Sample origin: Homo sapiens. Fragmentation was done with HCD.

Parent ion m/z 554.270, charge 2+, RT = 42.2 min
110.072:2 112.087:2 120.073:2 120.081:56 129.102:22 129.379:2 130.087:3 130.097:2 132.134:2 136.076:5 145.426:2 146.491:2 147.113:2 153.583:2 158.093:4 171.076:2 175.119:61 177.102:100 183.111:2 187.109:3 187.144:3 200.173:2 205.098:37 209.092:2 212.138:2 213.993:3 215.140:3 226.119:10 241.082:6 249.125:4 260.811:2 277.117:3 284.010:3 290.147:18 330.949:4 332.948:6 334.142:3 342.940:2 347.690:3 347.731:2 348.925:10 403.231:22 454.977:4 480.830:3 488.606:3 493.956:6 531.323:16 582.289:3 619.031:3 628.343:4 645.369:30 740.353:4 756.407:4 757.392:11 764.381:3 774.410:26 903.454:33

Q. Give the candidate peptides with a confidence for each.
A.
* GFEENKIDR: 90%

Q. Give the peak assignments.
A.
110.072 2 ?
112.087 2 imm R-NH3
120.073 2 ?
120.081 56 imm F
129.102 22 ?
129.379 2 ?
130.087 3 ?
130.097 2 ?
132.134 2 ?
136.076 5 ?
145.426 2 ?
146.491 2 ?
147.113 2 ?
153.583 2 ?
158.093 4 y1-NH3
171.076 2 ?
175.119 61 y1
177.102 100 a2
183.111 2 ?
187.109 3 ?
187.144 3 ?
200.173 2 ?
205.098 37 b2
209.092 2 ?
212.138 2 ?
213.993 3 ?
215.140 3 ?
226.119 10 ?
241.082 6 ?
249.125 4 internal FE-CO
260.811 2 ?
277.117 3 internal FE
284.010 3 ?
290.147 18 y2
330.949 4 ?
332.948 6 ?
334.142 3 b3
342.940 2 ?
347.690 3 ?
347.731 2 ?
348.925 10 ?
403.231 22 y3
454.977 4 ?
480.830 3 ?
488.606 3 ?
493.956 6 ?
531.323 16 y4
582.289 3 ?
619.031 3 ?
628.343 4 y5-NH3
645.369 30 y5
740.353 4 ?
756.407 4 y6-H2O
757.392 11 y6-NH3
764.381 3 ?
774.410 26 y6
903.454 33 y7